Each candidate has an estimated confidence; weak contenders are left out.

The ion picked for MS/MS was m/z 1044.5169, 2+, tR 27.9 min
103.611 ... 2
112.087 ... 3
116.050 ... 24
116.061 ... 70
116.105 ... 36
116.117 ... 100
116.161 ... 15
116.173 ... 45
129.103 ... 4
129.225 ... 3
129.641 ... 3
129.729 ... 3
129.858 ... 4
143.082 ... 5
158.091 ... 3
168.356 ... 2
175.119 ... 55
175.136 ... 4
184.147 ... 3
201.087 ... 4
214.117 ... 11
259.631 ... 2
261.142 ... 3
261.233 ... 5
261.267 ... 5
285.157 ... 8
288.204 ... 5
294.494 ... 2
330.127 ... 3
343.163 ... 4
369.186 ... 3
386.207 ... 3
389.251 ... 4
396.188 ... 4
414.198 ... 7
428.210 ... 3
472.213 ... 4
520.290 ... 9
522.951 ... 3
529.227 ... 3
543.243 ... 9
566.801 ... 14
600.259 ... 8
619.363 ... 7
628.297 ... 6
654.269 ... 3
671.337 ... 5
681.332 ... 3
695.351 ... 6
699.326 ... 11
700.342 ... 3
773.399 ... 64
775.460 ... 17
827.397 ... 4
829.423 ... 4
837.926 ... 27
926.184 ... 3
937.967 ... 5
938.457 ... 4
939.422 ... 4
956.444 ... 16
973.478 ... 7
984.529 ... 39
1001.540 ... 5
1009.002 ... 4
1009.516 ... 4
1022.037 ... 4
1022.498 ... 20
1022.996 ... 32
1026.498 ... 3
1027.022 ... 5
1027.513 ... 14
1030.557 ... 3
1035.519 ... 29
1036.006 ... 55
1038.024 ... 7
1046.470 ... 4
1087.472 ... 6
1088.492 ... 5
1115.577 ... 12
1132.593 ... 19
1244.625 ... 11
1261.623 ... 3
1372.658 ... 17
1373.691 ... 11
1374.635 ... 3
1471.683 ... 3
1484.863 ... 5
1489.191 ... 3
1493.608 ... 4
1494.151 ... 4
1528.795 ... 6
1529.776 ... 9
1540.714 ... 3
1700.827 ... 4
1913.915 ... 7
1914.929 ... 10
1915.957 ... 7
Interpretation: AAAAEEGVQEMPERVMTIR
Reliability: 99%
PTMs: none
Molecular formula: C86H146N26O30S2
Monoisotopic mass: 2087.0140 Da
Share of listed intensity explained: 50%
Bond coverage: 17 of 18
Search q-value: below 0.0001
Protein match: TonB-dependent receptor (Amuc_0336, B2UMW9)
Position in protein: 40-58
Observed mass: 2087.019 Da
Order taken from the database: P12-E13
Marked peaks:
ion	m/z
y1	175.119
y2	288.204
y3	389.251
y4	520.290
y5	619.363
y6	775.460
y8	1001.540
y9	1132.593
y9 2+	566.801
y10	1261.623
y11 2+	695.351
y13 2+	773.399
y14 2+	837.926
y16 2+	937.967
y17 2+	973.478
y18 2+	1009.002
b2	143.082
b3	214.117
b4	285.157
b5	414.198
b6	543.243
b7	600.259
b8	699.326
b9	827.397
b10	956.444
b11	1087.472
b18	1913.915
y1-NH3	158.091
y8-NH3	984.529
y9-NH3	1115.577
y10-NH3	1244.625
y11-NH3	1372.658
b5-H2O	396.188
b8-H2O	681.332
b10-NH3	939.422
a8	671.337
prec-H2O 2+	1035.519
prec-NH3 2+	1036.006
internal AE	201.087
internal AEE	330.127
internal AAAE	343.163
immonium R-NH3	112.087
b18 isotope	1914.929

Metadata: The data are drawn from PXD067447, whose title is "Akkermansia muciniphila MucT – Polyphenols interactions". The sample was taken from Akkermansia muciniphila ATCC BAA-835. Sample conditions: strain: MucT (ATCC BAA-835); material: cells; medium: basal medium; treatment: vehicle control; time: 12 h. Cleaved with trypsin. Fragmentation was carried out by HCD, with Orbitrap Exploris 480 as the instrument.